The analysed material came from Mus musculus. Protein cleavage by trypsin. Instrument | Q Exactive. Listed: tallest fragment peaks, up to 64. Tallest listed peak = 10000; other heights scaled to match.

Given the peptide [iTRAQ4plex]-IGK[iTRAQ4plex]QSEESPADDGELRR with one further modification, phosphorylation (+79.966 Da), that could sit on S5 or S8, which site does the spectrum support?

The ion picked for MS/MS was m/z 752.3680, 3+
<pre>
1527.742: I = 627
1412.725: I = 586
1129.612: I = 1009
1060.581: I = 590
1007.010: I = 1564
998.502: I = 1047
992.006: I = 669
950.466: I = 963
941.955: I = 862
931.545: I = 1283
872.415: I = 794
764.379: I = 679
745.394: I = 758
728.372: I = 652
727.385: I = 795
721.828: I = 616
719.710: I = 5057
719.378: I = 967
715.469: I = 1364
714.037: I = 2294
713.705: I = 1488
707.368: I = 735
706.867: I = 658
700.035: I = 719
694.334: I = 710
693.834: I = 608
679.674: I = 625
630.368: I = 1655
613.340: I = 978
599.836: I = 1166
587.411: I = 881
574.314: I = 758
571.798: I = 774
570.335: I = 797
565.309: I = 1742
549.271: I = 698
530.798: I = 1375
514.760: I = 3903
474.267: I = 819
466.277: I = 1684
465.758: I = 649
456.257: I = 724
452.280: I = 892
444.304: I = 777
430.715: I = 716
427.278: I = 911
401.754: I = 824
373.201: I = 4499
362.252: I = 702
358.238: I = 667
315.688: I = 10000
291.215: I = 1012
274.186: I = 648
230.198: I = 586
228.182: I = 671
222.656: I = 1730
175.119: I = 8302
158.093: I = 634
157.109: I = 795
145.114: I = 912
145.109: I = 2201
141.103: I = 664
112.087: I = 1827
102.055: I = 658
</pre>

Ion(s) b6++ at 466.277, b7++ at 530.798 and b6 at 931.545: match for S8, no match for S5. S8 carries the modification: [iTRAQ4plex]-IGK[iTRAQ4plex]QSEES[Phospho]PADDGELRR.

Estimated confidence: very high, 99%
Peaks accounted for: imm E = 102.055, imm R-NH3 = 112.087, whole tag = 145.109, y1-H2O = 157.109, y1-NH3 = 158.093, y1 = 175.119, y3++ = 222.656, a1 = 230.198, y5++ = 315.688, b4++ = 358.238, y6++ = 373.201, b5++ = 401.754, y3-NH3 = 427.278, y7++ = 430.715, y3 = 444.304, int GELR = 456.257, b6++ = 466.277, y9++ = 514.760, b7++ = 530.798, y10-H3PO4++ = 549.271, b8-H3PO4++ = 565.309, b3 = 587.411, y5-NH3 = 613.340, y5 = 630.368, b11-H3PO4++ = 706.867, b11-H3PO4++ isotope = 707.368, b4 = 715.469, parent-H3PO4+++ = 719.710, y13-H3PO4++ = 721.828, y6-H2O = 727.385, y6-NH3 = 728.372, y6 = 745.394, b12-H3PO4++ = 764.379, b6 = 931.545, y16-H3PO4++ = 950.466, b16-H3PO4++ = 992.006, b7 = 1060.581, b8-H3PO4 = 1129.612, b11-H3PO4 = 1412.725, b12-H3PO4 = 1527.742